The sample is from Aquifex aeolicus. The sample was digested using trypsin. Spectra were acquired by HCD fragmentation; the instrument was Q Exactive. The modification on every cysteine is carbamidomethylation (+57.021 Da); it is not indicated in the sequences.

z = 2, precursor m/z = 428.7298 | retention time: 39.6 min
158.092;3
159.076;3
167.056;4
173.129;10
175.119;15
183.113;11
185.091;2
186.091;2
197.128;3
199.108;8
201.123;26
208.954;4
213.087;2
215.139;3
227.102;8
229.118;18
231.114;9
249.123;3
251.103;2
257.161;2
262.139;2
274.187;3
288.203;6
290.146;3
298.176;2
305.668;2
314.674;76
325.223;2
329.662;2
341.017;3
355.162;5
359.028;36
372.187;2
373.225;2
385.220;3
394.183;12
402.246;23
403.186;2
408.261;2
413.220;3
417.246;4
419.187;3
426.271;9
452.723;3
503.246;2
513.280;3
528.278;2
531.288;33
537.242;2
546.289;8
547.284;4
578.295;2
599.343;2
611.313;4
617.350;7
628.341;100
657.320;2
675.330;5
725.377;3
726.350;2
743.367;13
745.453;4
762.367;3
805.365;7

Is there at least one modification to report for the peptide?
Modifications to report: none.

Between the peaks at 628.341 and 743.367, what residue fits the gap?
Spacing 115.026 -> aspartate (D), residue mass 115.027.

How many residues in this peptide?
It has 7 residues.

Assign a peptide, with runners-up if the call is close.
IDPEQVR
Estimated confidence: very strong, 99%
Could also be: -

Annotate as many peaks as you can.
{"158.09": "y1-NH3", "175.12": "y1", "185.09": "internal DP-CO", "199.11": "internal PE-CO", "201.12": "a2", "213.09": "internal DP", "227.10": "internal PE", "229.12": "b2", "257.16": "y2-NH3", "274.19": "y2", "298.18": "a3", "305.67": "y5-H2O++", "314.67": "y5++", "355.16": "internal PEQ", "372.19": "y6++", "385.22": "y3-NH3", "402.25": "y3", "513.28": "y4-H2O", "531.29": "y4", "611.31": "y5-NH3", "628.34": "y5", "743.37": "y6"}

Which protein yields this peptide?
cysteine desulfurase (nifS2, O66947), residues 136 to 142.